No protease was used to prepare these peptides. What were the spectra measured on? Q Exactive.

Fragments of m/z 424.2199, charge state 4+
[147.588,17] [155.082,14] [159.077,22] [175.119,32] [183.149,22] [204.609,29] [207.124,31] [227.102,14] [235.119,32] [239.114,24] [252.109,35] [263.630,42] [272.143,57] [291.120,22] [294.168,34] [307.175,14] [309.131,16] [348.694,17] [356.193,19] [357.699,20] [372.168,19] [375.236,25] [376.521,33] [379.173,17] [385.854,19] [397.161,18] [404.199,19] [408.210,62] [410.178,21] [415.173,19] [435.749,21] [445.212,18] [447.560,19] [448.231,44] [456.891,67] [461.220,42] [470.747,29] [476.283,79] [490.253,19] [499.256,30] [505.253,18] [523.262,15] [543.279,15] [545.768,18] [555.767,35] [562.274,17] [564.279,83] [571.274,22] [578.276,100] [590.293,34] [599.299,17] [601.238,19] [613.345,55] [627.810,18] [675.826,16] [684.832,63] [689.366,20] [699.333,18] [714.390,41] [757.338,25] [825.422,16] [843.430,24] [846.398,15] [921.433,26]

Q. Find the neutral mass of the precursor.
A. Neutral mass: 1692.850 Da; formula: (m/z − 1.00728) × 4.

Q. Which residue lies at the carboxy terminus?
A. P = proline.

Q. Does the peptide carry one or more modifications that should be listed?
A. No, none to report.

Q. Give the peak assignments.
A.
291.120  b3-H2O+
309.131  b3+
385.854  b10+++
404.199  b7++
410.178  b4+
448.231  int. NPHV
456.891  b12+++
461.220  b8++
505.253  b5-H2O+
523.262  b5+
578.276  b10++
627.810  b11++
675.826  b12-H2O++
684.832  b12++
921.433  b8+

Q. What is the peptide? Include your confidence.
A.
1. GNHTLFHNPHVNPLP, 0.99